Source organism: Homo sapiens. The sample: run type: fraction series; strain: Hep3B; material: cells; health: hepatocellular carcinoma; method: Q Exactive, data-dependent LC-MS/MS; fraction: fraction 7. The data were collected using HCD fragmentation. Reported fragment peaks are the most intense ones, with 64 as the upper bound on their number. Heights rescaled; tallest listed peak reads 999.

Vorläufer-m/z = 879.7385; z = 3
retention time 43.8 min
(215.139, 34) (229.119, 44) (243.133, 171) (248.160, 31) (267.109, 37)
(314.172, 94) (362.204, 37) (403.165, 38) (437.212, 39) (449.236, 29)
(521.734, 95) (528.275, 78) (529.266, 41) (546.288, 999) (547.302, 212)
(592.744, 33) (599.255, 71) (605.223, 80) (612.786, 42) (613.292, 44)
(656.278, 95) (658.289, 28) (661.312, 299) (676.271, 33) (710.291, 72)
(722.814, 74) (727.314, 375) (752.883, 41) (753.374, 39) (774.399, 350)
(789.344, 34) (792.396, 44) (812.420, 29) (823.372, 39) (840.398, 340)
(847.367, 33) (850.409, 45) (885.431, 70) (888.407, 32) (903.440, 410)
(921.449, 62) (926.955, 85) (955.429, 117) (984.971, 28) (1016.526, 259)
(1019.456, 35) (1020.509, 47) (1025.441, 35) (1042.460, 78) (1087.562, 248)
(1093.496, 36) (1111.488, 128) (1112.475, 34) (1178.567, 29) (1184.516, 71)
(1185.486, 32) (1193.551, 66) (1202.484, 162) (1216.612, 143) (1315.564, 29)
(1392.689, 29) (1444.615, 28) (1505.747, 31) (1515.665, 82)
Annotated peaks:
248.160,y2+
362.204,y3+
449.236,y4+
546.288,y5+
661.312,y6+
774.399,y7+
903.440,y8+
1016.526,y9+
1087.562,y10+
1216.612,y11+
528.275,y5-H2O+
529.266,y5-NH3+
885.431,y8-H2O+
215.139,internal LE-CO
229.119,internal ID
243.133,internal LE
314.172,internal LEA
403.165,internal C[+57.0215]LE
Match: [+42.0106]-M[+15.9949]SNWQGAIDSC[+57.0215]LEALELDPSNTK (prob. 90%)
Modifications: acetylation on the N-terminus, oxidation on M1 and carbamidomethylation on C11
Calculated mass: 2636.1734 Da
Explained intensity: 51%
Cleavages seen: 10 of 22
Protein match: Peptidyl-prolyl cis-trans isomerase D (PPID, Q08752)
Residues: 286-308
Neutral mass: 2636.194 Da
Residues the ladder does not order: M1-L12, T22-K23